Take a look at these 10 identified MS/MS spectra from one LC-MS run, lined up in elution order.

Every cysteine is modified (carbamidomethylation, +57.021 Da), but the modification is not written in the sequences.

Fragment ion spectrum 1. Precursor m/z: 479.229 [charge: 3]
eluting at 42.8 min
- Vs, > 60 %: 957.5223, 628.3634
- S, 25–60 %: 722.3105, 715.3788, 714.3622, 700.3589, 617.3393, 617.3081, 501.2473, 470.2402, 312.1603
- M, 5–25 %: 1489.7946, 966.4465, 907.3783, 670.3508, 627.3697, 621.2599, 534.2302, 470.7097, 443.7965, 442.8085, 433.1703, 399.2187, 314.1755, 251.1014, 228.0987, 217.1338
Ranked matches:
1) DRFDSTPFAHSR | 90%
Source protein: Syntaxin-binding protein 1 (D915_006772, A0A4E0R5N3)
Labelled peaks: y4 at 470.2402 | y5 at 617.3081 | y6 at 714.3622 | b4 at 534.2302 | b5 at 621.2599 | b6 at 722.3105 | b8 at 966.4465

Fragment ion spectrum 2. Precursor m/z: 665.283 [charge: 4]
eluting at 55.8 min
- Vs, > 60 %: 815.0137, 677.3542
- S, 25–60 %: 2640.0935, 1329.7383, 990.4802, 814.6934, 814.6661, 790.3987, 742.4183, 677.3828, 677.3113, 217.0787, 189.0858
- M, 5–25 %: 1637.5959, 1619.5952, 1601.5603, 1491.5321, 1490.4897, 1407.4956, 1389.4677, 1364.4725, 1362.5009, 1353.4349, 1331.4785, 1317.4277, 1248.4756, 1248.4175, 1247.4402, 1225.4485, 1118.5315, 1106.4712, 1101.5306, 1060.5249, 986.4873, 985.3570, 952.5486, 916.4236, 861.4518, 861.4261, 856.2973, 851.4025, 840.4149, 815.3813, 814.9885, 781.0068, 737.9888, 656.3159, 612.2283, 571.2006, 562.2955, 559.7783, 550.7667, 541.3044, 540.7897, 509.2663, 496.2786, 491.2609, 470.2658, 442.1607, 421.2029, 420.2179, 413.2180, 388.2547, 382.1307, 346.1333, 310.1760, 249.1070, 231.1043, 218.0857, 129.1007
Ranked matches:
1) SETEDEHEDEFDDQFKPAAQYK | 90%
Source protein: Multidrug resistance protein 2 (D915_007347, A0A4E0RJS6)
Labelled peaks: y2 at 310.1760 | y4 at 509.2663 | y6 at 677.3542 | y9 2+ at 540.7897 | y14 2+ at 851.4025 | y18 2+ at 1106.4712 | y18 3+ at 737.9888 | y19 3+ at 781.0068 | y20 3+ at 814.6934 | b2 at 217.0787 | y1-H2O at 129.1007 | y3-NH3 at 421.2029 | y4-H2O at 491.2609 | a2 at 189.0858

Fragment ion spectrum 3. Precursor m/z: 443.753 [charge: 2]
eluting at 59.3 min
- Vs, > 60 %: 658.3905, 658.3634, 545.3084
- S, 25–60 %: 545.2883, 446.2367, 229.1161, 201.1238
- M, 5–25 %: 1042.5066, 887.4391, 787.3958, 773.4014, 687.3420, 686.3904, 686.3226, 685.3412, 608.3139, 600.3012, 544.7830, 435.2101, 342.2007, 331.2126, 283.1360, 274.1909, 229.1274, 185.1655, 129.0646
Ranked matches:
1) DILVDGVR | 99%
Source protein: RAP (Vertebrate Rap GTPase family) (D915_003116, A0A4E0RV87)
Labelled peaks: y2 at 274.1909 | y3 at 331.2126 | y4 at 446.2367 | y5 at 545.3084 | y6 at 658.3905 | b2 at 229.1161 | b3 at 342.2007 | a2 at 201.1238

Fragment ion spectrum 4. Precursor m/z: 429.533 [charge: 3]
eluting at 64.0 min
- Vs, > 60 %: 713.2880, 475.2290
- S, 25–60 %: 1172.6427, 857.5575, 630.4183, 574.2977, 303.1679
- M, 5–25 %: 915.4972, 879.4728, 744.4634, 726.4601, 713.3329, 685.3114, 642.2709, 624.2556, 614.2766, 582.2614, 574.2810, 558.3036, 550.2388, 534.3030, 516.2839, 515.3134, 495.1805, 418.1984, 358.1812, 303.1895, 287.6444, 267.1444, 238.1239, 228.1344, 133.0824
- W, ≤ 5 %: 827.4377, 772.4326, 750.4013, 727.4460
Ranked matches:
1) YMAEFAVGDQR | 90%
Source protein: DNA damage checkpoint protein rad24 (D915_003354, A0A4E0RGQ0)
Labelled peaks: y3 at 418.1984 | y4 at 475.2290 | y5 at 574.2977 | b5 at 642.2709 | b6 at 713.2880 | b5-H2O at 624.2556 | int(AVG) at 228.1344

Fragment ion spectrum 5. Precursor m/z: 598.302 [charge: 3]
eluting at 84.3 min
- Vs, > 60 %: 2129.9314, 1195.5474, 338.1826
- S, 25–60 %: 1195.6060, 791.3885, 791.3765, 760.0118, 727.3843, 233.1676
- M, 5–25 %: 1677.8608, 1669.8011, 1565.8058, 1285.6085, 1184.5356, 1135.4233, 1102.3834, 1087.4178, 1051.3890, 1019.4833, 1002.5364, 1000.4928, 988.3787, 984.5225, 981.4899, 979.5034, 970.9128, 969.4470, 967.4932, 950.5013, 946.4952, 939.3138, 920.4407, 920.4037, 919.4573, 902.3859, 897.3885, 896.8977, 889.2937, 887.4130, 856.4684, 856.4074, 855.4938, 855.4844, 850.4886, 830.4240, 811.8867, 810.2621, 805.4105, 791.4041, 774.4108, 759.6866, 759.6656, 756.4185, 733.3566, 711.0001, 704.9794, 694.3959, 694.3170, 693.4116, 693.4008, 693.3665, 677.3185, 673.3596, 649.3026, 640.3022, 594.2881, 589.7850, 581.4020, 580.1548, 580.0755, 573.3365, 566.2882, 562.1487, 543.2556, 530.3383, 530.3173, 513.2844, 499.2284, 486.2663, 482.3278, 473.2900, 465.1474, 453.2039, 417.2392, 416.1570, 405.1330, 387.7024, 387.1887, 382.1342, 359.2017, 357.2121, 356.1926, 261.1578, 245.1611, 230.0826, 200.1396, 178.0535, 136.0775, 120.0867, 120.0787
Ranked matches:
1) NLQFGLTVEPNNTAM(ox)K | 90%
Source protein: Hydroxyacylglutathione hydrolase cytoplasmic (D915_009799, A0A4E0RBK5)
Labelled peaks: y6 at 694.3170 | y7 at 791.3765 | y8 at 920.4037 | y9 at 1019.4833 | b3 at 356.1926 | b6 at 673.3596 | b7 at 774.4108 | b9 at 1002.5364 | y7-H2O 2+ at 387.1887 | y8-H2O at 902.3859 | b3-H2O at 338.1826 | b5-NH3 at 543.2556 | b7-H2O at 756.4185 | b8-H2O at 855.4844 | b8-NH3 at 856.4684 | b9-H2O at 984.5225 | b11-H2O at 1195.6060 | a2 at 200.1396 | Imm-F at 120.0787

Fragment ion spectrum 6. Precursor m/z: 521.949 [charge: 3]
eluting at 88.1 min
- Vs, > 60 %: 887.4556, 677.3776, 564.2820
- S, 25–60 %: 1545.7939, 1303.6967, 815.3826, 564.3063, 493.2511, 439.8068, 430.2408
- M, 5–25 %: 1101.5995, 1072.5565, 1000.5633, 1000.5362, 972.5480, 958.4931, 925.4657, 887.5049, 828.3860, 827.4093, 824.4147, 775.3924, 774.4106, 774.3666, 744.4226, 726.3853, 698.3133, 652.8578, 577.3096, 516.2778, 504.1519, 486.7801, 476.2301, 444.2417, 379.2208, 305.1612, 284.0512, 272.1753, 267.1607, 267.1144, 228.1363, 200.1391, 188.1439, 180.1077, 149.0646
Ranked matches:
1) IM(ox)IRDEILANGFR | 90%
Source protein: E3 ubiquitin-protein ligase (D915_007478, A0A4E0R1D9)
Labelled peaks: y4 at 493.2511 | y5 at 564.2820 | y6 at 677.3776 | y11 at 1303.6967 | b6 at 774.3666 | b7 at 887.4556 | b7 2+ at 444.2417 | b8 at 1000.5362 | y2-NH3 at 305.1612 | y4-NH3 at 476.2301 | a8 at 972.5480 | parent-NH3 3+ at 516.2778

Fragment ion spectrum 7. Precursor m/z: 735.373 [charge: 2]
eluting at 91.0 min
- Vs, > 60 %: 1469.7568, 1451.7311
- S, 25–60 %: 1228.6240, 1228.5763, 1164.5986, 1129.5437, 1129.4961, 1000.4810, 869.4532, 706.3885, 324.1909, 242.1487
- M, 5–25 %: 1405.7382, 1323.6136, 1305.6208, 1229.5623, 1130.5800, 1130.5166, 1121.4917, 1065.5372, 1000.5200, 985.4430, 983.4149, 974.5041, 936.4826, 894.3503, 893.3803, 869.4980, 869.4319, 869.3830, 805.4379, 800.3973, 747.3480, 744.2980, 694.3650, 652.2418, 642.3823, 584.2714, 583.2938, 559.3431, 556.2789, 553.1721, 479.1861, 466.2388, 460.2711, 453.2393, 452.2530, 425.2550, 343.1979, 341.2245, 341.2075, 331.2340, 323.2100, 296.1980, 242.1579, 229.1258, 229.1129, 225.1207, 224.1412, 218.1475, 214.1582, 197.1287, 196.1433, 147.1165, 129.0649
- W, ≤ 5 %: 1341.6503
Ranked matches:
1) QLVEMYM(ox)VEIAK | 99%
Source protein: IST1 homolog (D915_006997, A0A4E0RWL4)
Labelled peaks: y2 at 218.1475 | y3 at 331.2340 | y4 at 460.2711 | y5 at 559.3431 | y6 at 706.3885 | y7 at 869.4532 | y8 at 1000.4810 | y9 at 1129.5437 | y10 at 1228.5763 | b2 at 242.1487 | b3 at 341.2245 | b11 at 1323.6136 | y6-CH4SO at 642.3823 | y7-CH4SO at 805.4379 | y8-CH4SO at 936.4826 | y10-CH4SO at 1164.5986 | b2-H2O at 224.1412 | b2-NH3 at 225.1207 | b3-H2O at 323.2100 | b3-NH3 at 324.1909 | b4-H2O at 452.2530 | b4-NH3 at 453.2393 | b5-H2O at 583.2938 | b5-NH3 at 584.2714 | b6-NH3 at 747.3480 | b7-H2O at 893.3803 | b9-H2O at 1121.4917 | b11-H2O at 1305.6208 | a2 at 214.1582

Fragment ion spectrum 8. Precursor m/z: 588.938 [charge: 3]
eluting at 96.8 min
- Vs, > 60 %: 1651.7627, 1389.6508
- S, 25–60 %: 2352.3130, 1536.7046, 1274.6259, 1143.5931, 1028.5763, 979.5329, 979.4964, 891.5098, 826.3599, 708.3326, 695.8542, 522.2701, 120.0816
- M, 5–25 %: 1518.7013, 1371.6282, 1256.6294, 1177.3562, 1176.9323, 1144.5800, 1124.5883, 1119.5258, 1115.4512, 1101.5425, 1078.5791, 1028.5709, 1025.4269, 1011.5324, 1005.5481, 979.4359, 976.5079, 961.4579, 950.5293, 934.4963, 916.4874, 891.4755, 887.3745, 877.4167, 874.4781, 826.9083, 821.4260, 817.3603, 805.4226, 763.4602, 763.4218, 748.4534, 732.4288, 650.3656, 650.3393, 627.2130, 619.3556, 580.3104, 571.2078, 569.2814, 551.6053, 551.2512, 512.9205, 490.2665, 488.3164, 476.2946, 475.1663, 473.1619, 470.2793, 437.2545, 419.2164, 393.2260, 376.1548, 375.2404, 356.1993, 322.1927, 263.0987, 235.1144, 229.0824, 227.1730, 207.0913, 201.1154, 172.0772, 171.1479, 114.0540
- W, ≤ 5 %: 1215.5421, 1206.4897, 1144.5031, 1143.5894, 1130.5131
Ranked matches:
1) (ac)-ADFDMDHQLKEAFR | 99%
Source protein: CaM3 (D915_008443, I6T381)
Labelled peaks: y2 at 322.1927 | y3 at 393.2260 | y4 at 522.2701 | y5 at 650.3656 | y6 at 763.4602 | y7 at 891.5098 | y8 at 1028.5709 | y9 at 1143.5894 | y10 at 1274.6259 | y11 at 1389.6508 | y12 at 1536.7046 | y13 at 1651.7627 | b1 at 114.0540 | b2 at 229.0824 | b3 at 376.1548 | b9 at 1115.4512 | y7-NH3 at 874.4781 | y7-H2O 2+ at 437.2545 | y8-NH3 at 1011.5324 | y10-H2O at 1256.6294 | y11-H2O at 1371.6282 | y12-H2O at 1518.7013 | y13-H2O 2+ at 817.3603 | b4-H2O at 473.1619 | Imm-F at 120.0816

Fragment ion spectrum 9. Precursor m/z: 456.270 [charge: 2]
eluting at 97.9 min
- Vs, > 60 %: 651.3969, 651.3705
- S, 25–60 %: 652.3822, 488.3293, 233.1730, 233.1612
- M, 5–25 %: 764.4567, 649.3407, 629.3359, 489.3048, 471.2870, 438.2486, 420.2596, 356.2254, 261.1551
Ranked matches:
1) FIYSLLR | 85%
Source protein: ATP-binding cassette sub-family D member 4 (D915_008838, A0A4E0R2E0)
Labelled peaks: y5 at 651.3705 | y6 at 764.4567 | b2 at 261.1551 | y4-NH3 at 471.2870 | a2 at 233.1612

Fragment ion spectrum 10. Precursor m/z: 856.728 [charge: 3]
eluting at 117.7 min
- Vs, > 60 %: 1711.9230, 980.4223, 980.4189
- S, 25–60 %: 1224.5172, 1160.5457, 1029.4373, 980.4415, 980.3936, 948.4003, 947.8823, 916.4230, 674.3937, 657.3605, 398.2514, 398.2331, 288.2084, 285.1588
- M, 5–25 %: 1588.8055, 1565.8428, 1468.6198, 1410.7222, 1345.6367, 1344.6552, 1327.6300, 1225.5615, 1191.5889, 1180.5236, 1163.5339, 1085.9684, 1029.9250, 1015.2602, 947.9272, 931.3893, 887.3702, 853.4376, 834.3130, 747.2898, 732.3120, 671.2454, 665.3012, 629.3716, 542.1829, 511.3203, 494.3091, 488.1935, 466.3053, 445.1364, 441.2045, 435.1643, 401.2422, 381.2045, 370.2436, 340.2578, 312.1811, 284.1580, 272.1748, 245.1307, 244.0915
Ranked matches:
1) GNLIIYPVDDDEPFPSMM(ox)DDLR | 85%
Source protein: Otoferlin (D915_003628, A0A4E0S279)
Labelled peaks: y2 at 288.2084 | y5 at 665.3012 | y8 at 980.4189 | y10 at 1224.5172 | y12 at 1468.6198 | y16 2+ at 947.8823 | y17 2+ at 1029.4373 | y18 2+ at 1085.9684 | b3 at 285.1588 | b4 at 398.2331 | b5 at 511.3203 | b6 at 674.3937 | b12 at 1344.6552 | y8-CH4SO at 916.4230 | y10-CH4SO at 1160.5457 | b5-NH3 at 494.3091 | b6-NH3 at 657.3605 | b12-NH3 at 1327.6300

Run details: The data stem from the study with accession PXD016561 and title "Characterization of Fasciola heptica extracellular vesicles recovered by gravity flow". The sample was obtained from Fasciola hepatica. Extracellular vesicles from 5 h adult worm excretory-secretory culture, concentrated by gravity flow dialysis (1000 kDa) and 0.2 µm filtered; in-solution trypsin digestion, C18 stage tip, nanoLC-ESI-MS/MS on Orbitrap Fusion, Mascot/Scaffold search. Recorded for this sample: material: extracellular vesicles from excretory-secretory products; time: adult stage, 5 h culture; extract: gravity flow dialysis isolation. Digestion: trypsin.